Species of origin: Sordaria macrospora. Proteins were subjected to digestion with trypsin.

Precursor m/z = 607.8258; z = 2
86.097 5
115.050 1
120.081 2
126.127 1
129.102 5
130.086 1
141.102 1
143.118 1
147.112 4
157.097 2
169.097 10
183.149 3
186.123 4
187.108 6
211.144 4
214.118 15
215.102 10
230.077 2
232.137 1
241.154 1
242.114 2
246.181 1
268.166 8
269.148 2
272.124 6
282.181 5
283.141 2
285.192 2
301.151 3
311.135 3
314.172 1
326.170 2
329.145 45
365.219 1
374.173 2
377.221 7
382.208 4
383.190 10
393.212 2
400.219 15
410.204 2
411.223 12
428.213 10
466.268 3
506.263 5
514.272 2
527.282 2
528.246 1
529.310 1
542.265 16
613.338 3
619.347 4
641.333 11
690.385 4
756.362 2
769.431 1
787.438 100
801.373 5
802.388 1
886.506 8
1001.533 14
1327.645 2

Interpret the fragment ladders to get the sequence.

With m/z 607.8258 and charge 2+, the precursor has a neutral mass of 1213.637 Da.

y-ion ladder, read starting at the C-terminus, from H2O plus a proton (19.018):
y1 147.112: +128.094 = K
y2 246.181: +99.069 = V
y3 377.221: +131.040 = M
y4 506.263: +129.042 = E
y5 619.347: +113.084 = L/I
y6 690.385: +71.038 = A
y7 787.438: +97.053 = P
y8 886.506: +99.068 = V
y9 1001.533: +115.027 = D
From the final y ion to the whole peptide (MH+): 213.11 = a mass that would fit G + R, or N + V

b series (read from the N-terminus; start 1.007, a proton):
b(n) 115.050: +114.043 = tentatively N, or G + G
b(n) 214.118: +99.068 = V
b(n) 329.145: +115.027 = D
b(n) 428.213: +99.068 = V

Putting the steps together: (114.043 Da)VDVPALEMVK. This is not a full sequence. I and L are not distinguished.

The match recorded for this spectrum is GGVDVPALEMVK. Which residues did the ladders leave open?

114.043: GG, 114.043 by calculation
Calculated mass 1213.638 Da; observed 1213.637 Da.

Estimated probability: 99%
Fragment ions:
- 86.097: immonium L/I
- 115.050: b(2)
- 129.102: y(1)-H2O
- 130.086: y(1)-NH3
- 141.102: int. PA-CO
- 147.112: y(1)
- 157.097: int. GV
- 169.097: int. PA
- 186.123: a(3)
- 187.108: int. VD-CO
- 214.118: b(3)
- 215.102: int. VD
- 246.181: y(2)
- 268.166: int. VPA
- 272.124: int. GVD
- 282.181: int. PAL
- 301.151: a(4)
- 311.135: b(4)-H2O
- 314.172: int. VDV
- 329.145: b(4)
- 374.173: int. LEM
- 377.221: y(3)
- 383.190: int. DVPA
- 400.219: a(5)
- 410.204: b(5)-H2O
- 411.223: int. VDVP
- 428.213: b(5)
- 506.263: y(4)
- 542.265: int. PALEM
- 619.347: y(5)
- 641.333: int. PALEMV
- 690.385: y(6)
- 769.431: y(7)-H2O
- 787.438: y(7)
- 886.506: y(8)
- 1001.533: y(9)